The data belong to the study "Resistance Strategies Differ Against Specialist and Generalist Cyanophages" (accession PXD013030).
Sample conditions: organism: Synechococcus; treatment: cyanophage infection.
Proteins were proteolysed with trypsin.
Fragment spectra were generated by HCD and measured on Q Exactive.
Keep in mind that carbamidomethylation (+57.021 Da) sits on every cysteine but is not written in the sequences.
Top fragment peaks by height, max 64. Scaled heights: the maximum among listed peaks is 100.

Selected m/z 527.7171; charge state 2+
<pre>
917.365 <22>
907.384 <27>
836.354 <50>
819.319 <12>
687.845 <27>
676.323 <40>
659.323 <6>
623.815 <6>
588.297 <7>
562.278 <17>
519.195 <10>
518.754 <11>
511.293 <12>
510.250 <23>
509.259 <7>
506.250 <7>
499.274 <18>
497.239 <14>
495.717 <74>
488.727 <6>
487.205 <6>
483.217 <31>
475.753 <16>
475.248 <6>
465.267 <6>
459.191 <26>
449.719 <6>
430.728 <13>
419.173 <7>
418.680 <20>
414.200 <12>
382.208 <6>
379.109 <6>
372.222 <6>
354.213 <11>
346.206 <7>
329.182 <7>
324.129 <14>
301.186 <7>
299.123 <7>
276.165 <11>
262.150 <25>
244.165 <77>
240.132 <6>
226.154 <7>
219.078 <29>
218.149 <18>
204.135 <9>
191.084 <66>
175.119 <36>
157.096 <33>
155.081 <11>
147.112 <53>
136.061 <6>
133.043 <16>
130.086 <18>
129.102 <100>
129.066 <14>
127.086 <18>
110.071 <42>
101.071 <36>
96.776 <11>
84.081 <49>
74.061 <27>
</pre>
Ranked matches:
* M(ox)ACNSEQAK (confidence 99%)
Theoretical neutral mass: 1053.4219 Da
Precursor error: -2.2 ppm
Share of listed intensity explained: 49%
Cleavages seen: 8 of 8
Precursor neutral mass: 1053.420 Da
Matched peaks:
129.102,y1-H2O
495.717,precursor-CH4SO^2
191.084,a2
147.112,y1
836.354,y7
84.081,Imm-K-NH3
676.323,y6
101.071,Imm-Q
219.078,b2
907.384,y8
418.680,y7^2
130.086,y1-NH3
218.149,y2
562.278,y5
133.043,Imm-C(cam)
819.319,y7-NH3
155.081,b2-CH4SO
346.206,y3
329.182,y3-NH3
475.248,y4
379.109,b3